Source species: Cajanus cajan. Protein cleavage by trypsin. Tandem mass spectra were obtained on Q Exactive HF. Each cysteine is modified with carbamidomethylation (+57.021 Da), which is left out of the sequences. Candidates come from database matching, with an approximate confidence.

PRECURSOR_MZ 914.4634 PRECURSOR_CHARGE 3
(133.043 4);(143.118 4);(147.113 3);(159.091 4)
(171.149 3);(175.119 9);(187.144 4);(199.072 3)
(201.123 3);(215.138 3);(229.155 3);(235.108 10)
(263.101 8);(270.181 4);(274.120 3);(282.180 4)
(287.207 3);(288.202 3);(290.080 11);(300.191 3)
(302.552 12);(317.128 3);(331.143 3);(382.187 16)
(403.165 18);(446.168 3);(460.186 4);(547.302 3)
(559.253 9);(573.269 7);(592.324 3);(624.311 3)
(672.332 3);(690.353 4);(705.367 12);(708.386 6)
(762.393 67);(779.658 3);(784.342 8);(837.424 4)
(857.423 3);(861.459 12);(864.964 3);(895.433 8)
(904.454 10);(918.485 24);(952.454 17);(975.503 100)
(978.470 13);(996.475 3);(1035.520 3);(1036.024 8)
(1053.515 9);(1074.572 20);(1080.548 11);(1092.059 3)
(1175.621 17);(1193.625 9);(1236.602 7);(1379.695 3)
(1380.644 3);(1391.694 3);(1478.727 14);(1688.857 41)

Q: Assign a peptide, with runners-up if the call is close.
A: VGICELPFHPISSETVGGVGGTCVIR (very strong)

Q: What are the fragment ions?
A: 133.04 -> imm(C(cam)); 175.12 -> y1; 201.12 -> internal-IS; 270.18 -> b3; 274.12 -> internal-IC; 288.20 -> y2; 290.08 -> internal-CE; 331.14 -> internal-GIC; 382.19 -> internal-PFH; 403.17 -> internal-ICE; 460.19 -> internal-GICE; 547.30 -> y4; 559.25 -> b5; 592.32 -> internal-PFHPI; 672.33 -> b6; 705.37 -> y6; 762.39 -> y7; 861.46 -> y8; 904.45 -> y18-18^2; 918.49 -> y9; 975.50 -> y10; 1035.52 -> y20^2; 1036.02 -> y20^2 iso1; 1053.52 -> b9; 1074.57 -> y11; 1092.06 -> y21^2; 1175.62 -> y12; 1236.60 -> y23^2; 1391.69 -> y14; 1478.73 -> y15; 1688.86 -> y17

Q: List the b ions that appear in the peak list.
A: b3, b5, b6 and b9.